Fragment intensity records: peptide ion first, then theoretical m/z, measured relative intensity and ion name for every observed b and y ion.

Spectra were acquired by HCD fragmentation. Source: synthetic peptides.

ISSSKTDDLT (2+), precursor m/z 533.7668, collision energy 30
  120.066	1.00 (y1+)
  201.123	0.69 (b2+)
  233.150	0.09 (y2+)
  417.696	0.11 (b8++)
  477.225	0.09 (y9++)
  503.282	0.07 (b5+)
  692.346	0.11 (y6+)
  719.357	0.14 (b7+)
  779.378	0.14 (y7+)
  834.384	0.93 (b8+)
  866.410	0.70 (y8+)
  947.468	0.33 (b9+)
  953.442	0.68 (y9+)

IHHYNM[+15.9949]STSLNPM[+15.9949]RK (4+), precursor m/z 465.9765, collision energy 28
  147.113	0.12 (y1+)
  251.150	0.33 (b2+)
  274.155	0.79 (y4++)
  303.214	0.02 (y2+)
  331.176	0.14 (y5++)
  333.161	0.55 (b5++)
  387.718	0.10 (y6++)
  388.209	0.33 (b3+)
  406.679	0.45 (b6++)
  431.234	0.31 (y7++)
  481.758	0.55 (y8++)
  500.719	0.10 (b8++)
  520.231	0.02 (b13+++)
  525.274	0.83 (y9++)
  537.585	0.17 (y13+++)
  544.235	0.29 (b9++)
  547.302	1.00 (y4+)
  551.273	0.12 (b4+)
  572.264	0.05 (b14+++)
  583.272	0.76 (y14+++)
  598.792	0.24 (y10++)
  655.813	0.07 (y11++)
  657.798	0.05 (b11++)
  661.345	0.26 (y5+)
  665.315	0.17 (b5+)
  737.345	0.07 (y12++)
  805.874	0.07 (y13++)
  812.351	0.05 (b6+)
  861.461	0.05 (y7+)

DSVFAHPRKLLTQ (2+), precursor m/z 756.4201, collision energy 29
  147.076	0.23 (y1+)
  203.066	0.08 (b2+)
  248.124	0.23 (y2+)
  302.135	0.19 (b3+)
  361.208	0.03 (y3+)
  428.274	0.01 (y7++)
  449.203	0.14 (b4+)
  496.804	0.22 (y8++)
  519.778	0.04 (b9++)
  520.240	0.10 (b5+)
  532.322	0.13 (y9++)
  576.320	0.14 (b10++)
  602.387	0.04 (y5+)
  605.856	0.40 (y10++)
  632.862	0.31 (b11++)
  655.391	0.13 (y11++)
  657.299	0.33 (b6+)
  683.385	0.39 (b12++)
  698.907	0.37 (y12++)
  758.488	0.05 (y6+)
  855.541	1.00 (y7+)
  910.453	0.03 (b8+)
  992.600	0.38 (y8+)
  1038.548	0.05 (b9+)
  1063.637	0.26 (y9+)
  1151.632	0.07 (b10+)
  1210.705	0.17 (y10+)
  1264.716	0.07 (b11+)

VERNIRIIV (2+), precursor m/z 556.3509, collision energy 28
  118.086	0.02 (y1+)
  229.118	0.04 (b2+)
  231.170	0.06 (y2+)
  384.727	0.17 (b6++)
  385.219	0.07 (b3+)
  441.269	0.09 (b7++)
  442.295	0.37 (y7++)
  497.811	0.20 (b8++)
  506.817	1.00 (y8++)
  613.440	0.04 (y5+)
  727.482	0.07 (y6+)

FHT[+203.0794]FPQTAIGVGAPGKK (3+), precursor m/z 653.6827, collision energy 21
  147.113	0.06 (y1+)
  285.135	0.59 (b2+)
  357.219	0.21 (y8++)
  413.761	0.25 (y9++)
  429.282	0.21 (y4+)
  557.341	0.68 (y6+)
  612.359	0.23 (y13++)
  623.809	0.10 (b9++)
  656.409	0.23 (y7+)
  685.893	0.26 (y14++)
  713.430	1.00 (y8+)
  826.515	0.46 (y9+)
  837.957	0.42 (y15++)
  897.552	0.09 (y10+)
  998.599	0.10 (y11+)
  1133.526	0.21 (b8+)